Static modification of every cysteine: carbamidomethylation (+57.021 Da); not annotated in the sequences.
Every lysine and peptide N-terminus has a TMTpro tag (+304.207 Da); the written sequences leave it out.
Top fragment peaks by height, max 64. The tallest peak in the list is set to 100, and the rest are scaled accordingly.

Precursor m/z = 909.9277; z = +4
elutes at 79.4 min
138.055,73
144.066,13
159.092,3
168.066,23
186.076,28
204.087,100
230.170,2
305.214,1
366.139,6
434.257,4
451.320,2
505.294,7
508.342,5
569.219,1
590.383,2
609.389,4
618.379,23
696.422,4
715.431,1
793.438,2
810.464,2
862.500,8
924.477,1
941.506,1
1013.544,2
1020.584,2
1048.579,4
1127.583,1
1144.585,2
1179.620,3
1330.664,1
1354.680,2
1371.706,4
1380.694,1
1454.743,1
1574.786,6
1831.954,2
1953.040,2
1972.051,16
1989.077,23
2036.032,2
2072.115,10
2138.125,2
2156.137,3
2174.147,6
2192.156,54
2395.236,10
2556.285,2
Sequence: EALPFWMNSTGK carrying about 1648 Da of N-glycan of unsettled composition (90%)
Measured neutral mass: 3635.682 Da
Peak labels:
138.055 → ox HexNAc fragment
144.066 → ox HexNAc fragment
159.092 → immonium W
168.066 → ox HexNAc-2H2O
186.076 → ox HexNAc-H2O
204.087 → ox HexNAc
305.214 → intact tag
366.139 → ox HexHexNAc
434.257 → b1
451.320 → y1
505.294 → b2
508.342 → y2
590.383 → a3
609.389 → y3
618.379 → b3
696.422 → y4
715.431 → b4
793.438 → y5-NH3
810.464 → y5
862.500 → b5
924.477 → y6-NH3
941.506 → y6
1020.584 → a6
1048.579 → b6
1127.583 → y7
1179.620 → b7
1354.680 → y9-NH3
1371.706 → y9
1380.694 → b9
1989.077 → Y0
2192.156 → Y1
2395.236 → Y2

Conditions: Organism(s): Rattus norvegicus. The sample: material: hippocampus; time: young adult (8 weeks old at start); tmt mix: ethanol gavage and water gavage rats; fraction: 10. Protease: trypsin. Spectra were acquired on Q Exactive HF.